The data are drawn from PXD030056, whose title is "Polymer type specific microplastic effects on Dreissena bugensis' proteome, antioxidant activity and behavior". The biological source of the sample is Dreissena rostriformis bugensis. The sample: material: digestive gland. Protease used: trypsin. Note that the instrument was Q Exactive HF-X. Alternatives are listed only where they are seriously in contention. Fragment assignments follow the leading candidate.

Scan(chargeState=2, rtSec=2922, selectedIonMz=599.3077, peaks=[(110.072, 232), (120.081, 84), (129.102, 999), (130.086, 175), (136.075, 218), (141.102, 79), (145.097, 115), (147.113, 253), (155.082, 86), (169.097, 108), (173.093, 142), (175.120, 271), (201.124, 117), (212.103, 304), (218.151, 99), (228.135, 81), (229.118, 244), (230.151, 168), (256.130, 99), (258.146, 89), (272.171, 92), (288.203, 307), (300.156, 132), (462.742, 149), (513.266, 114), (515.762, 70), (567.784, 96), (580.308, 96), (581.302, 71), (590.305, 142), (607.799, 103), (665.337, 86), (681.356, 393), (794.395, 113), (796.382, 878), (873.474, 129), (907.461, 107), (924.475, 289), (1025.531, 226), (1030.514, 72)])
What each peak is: y1 175.120 | y2 288.203 | y4 580.308 | y5 681.356 | y6 796.382 | y7 924.475 | y7^2 462.742 | y8 1025.531 | y8^2 513.266 | b2 173.093 | y7-NH3 907.461 | b2-H2O 155.082 | b3-H2O 256.130 | a2 145.097 | parent-H2O^2 590.305 | internal TK 230.151 | immonium Y 136.075
Proposed sequence: ATTKDTYELR
Assignment confidence: 99%
Next best: none
Modified residues: none
Molecular formula: C51H84N14O19
Calculated monoisotopic mass: 1196.6037 Da
Error: -2.4 ppm
Backbone bonds with an ion: 7 of 9
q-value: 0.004
Measured neutral mass: 1196.601 Da
Peptide ends: one end was not made by the enzyme
Order taken from the database: A1-T2, Y7-E8